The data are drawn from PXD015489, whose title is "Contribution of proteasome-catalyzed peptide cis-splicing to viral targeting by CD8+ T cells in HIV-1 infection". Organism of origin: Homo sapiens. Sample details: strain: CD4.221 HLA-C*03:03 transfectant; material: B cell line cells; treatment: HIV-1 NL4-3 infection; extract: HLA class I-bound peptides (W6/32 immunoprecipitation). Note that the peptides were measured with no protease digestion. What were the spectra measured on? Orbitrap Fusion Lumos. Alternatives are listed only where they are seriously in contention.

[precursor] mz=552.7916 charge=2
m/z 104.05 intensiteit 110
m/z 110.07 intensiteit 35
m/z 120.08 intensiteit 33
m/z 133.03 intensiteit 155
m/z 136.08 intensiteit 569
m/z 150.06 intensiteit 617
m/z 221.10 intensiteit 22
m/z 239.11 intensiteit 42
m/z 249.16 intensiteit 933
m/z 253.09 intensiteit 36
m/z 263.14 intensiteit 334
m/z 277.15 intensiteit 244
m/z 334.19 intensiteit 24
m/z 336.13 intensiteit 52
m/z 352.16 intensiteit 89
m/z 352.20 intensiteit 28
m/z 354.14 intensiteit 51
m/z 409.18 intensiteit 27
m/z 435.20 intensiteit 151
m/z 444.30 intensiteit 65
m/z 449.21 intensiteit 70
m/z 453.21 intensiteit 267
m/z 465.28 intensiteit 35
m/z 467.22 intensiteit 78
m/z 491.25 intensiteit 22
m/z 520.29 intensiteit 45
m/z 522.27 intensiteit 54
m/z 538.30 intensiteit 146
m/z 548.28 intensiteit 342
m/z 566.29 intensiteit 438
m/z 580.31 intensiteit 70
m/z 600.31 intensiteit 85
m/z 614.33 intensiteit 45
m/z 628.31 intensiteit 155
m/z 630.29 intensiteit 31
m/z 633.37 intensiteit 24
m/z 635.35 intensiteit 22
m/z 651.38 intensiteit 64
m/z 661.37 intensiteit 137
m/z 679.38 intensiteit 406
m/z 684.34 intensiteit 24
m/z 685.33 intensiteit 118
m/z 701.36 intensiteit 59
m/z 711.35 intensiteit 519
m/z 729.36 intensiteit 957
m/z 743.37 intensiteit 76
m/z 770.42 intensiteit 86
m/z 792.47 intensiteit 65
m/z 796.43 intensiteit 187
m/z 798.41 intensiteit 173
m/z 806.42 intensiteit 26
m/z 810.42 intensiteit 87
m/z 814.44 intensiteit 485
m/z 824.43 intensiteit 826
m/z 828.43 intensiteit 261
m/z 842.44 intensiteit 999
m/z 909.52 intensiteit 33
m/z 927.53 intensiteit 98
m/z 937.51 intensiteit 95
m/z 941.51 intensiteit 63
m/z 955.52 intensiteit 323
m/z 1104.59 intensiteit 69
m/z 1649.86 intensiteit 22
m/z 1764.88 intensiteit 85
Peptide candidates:
  YIVDHTIIM	0.98
PTMs: none; Elemental formula: C51H81N11O14S; Calculated mass: 1103.5685 Da; Matched intensity: 73%; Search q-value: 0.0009; Protein: Protein SCO1 homolog, mitochondrial (SCO1, O75880); Neutral mass: 1103.569 Da; Order taken from the database: V3-D4
Annotated peaks: y1+ +M (150.06) | y2+ +I (263.14) | y5+ +HTI (614.33) | y7+ +VD (828.43) | y8+ +I (941.51) | b2+ +YI (277.15) | b4+ +VD (491.25) | b5+ +H (628.31) | b6+ +T (729.36) | b7+ +I (842.44) | b8+ +I (955.52) | y7-H2O+ (810.42) | b6-H2O+ (711.35) | b7-H2O+ (824.43) | b8-H2O+ (937.51) | a2+ (249.16) | a5+ (600.31) | a6+ (701.36) | a7+ (814.44) | a8+ (927.53) | int HT-H2O (221.10) | int HT (239.11) | int DH (253.09) | int HTI-H2O (334.19) | int DHT-H2O (336.13) | int VDH (352.16) | int HTI (352.20) | int DHT (354.14) | int VDHT (453.21) | int HTII (465.28) | int DHTI (467.22) | imm(M) (104.05) | imm(H) (110.07) | imm(Y) (136.08)